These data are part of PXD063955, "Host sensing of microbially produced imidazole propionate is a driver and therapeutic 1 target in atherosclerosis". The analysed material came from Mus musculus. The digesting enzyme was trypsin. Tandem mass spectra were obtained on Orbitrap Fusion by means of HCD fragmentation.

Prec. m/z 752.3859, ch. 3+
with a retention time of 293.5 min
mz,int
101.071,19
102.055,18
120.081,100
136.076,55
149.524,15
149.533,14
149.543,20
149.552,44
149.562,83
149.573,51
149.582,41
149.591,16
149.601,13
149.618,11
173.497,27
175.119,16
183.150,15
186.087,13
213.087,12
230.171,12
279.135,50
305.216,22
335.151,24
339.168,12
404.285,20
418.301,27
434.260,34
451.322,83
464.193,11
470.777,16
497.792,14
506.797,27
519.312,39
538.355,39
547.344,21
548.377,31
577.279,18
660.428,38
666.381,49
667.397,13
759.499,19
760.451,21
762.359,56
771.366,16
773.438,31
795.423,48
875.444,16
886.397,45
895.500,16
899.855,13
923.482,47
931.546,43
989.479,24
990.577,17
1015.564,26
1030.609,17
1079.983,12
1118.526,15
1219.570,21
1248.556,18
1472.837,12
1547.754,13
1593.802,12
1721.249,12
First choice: (+304.21)-VDFEQLTENLGQLEC(+57.02)R [firm]
Modified residues: a TMTpro tag on the N-terminus and carbamidomethylation on C15 | Elemental formula: C90[13C]7H156N24[15N]2O33S | Precursor error: +6.0 ppm | Intensity explained: 32% | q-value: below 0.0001 | From protein: FH1/FH2 domain-containing protein 1 (Fhod1, Q6P9Q4) | Measured neutral mass: 2254.136 Da
Annotation:
| m/z | ion |
|---|---|
| 101.071 | imm Q |
| 102.055 | imm E |
| 120.081 | imm F |
| 175.119 | y1 |
| 305.216 | tag ion |
| 335.151 | y2 |
| 404.285 | b1 |
| 464.193 | y3 |
| 519.312 | b2 |
| 577.279 | y4 |
| 666.381 | b3 |
| 762.359 | y6 |
| 795.423 | b4 |
| 875.444 | y7 |
| 923.482 | b5 |
| 989.479 | y8 |
| 1118.526 | y9 |
| 1219.570 | y10 |